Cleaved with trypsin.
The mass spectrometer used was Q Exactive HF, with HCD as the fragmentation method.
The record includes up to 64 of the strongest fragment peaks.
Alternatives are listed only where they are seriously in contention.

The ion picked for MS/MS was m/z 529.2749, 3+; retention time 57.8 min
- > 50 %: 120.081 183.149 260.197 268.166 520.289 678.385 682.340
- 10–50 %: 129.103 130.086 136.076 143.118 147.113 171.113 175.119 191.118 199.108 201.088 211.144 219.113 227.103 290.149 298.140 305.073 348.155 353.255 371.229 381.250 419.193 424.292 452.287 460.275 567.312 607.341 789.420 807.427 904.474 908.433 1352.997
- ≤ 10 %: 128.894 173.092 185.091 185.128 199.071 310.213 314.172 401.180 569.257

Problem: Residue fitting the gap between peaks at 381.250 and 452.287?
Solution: Spacing 71.037 -> alanine (A), residue mass 71.037.

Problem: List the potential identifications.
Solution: PLGLADDPEAFAELK (prob. 99%)

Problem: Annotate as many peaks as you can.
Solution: 120.081 imm F, 129.103 y_1-H2O+, 130.086 y_1-NH3+, 143.118 internal LG-CO, 147.113 y_1+, 171.113 internal LG, 173.092 internal EA-CO, 183.149 a_2+, 185.128 internal LA, 191.118 internal AF-CO, 199.108 internal PE-CO, 201.088 internal EA, 211.144 b_2+, 219.113 internal AF, 227.103 internal PE, 260.197 y_2+, 268.166 b_3+, 290.149 internal AFA, 298.140 internal PEA, 314.172 internal AEL, 348.155 internal EAF, 353.255 a_4+, 371.229 y_3-H2O+, 381.250 b_4+, 419.193 internal EAFA, 424.292 a_5+, 452.287 b_5+, 460.275 y_4+, 567.312 b_6+, 607.341 y_5+, 678.385 y_6+, 682.340 b_7+, 789.420 y_7-H2O+, 807.427 y_7+, 904.474 y_8+, 908.433 b_9+